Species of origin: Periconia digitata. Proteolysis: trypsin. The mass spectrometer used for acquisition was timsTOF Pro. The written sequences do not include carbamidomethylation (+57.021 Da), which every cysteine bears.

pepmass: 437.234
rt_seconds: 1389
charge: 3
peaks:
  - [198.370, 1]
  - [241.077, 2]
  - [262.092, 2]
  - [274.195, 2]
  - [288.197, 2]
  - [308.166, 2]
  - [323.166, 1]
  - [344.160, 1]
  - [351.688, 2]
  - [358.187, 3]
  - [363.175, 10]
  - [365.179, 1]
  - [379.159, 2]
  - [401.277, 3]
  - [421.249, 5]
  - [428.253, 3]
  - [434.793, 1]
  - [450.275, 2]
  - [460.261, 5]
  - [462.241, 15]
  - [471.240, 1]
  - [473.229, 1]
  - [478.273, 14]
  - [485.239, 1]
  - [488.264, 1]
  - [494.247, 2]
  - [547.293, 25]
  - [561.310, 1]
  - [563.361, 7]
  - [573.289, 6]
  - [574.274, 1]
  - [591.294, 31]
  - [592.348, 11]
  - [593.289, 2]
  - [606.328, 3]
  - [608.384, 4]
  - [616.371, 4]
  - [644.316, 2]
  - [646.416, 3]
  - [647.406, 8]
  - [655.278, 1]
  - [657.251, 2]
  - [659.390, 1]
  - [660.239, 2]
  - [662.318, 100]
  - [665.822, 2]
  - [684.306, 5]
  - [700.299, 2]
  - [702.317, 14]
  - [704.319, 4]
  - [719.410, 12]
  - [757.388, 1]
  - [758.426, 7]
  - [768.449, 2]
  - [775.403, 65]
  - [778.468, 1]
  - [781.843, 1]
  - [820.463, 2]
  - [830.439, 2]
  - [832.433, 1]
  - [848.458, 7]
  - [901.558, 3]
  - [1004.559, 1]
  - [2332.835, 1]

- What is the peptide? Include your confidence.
  IHGLGLQEVGMR
Match probability: 0.99

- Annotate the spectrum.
  308.166 b3 | 363.175 y3 | 421.249 b4 | 450.275 a5 | 460.261 b5-18 | 462.241 y4 | 478.273 b5 | 573.289 y5-18 | 574.274 y5-17 | 591.294 y5 | 702.317 y6-17 | 719.410 b7 | 820.463 a8 | 830.439 b8-18 | 832.433 y7 | 848.458 b8 | 1004.559 b10

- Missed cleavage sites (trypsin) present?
  There are none.

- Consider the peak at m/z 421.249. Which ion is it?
  m/z 421.249 represents b4, namely the first 4 residues (IHGL), charge 1+.

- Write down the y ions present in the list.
  y3, y4, y5 and y7.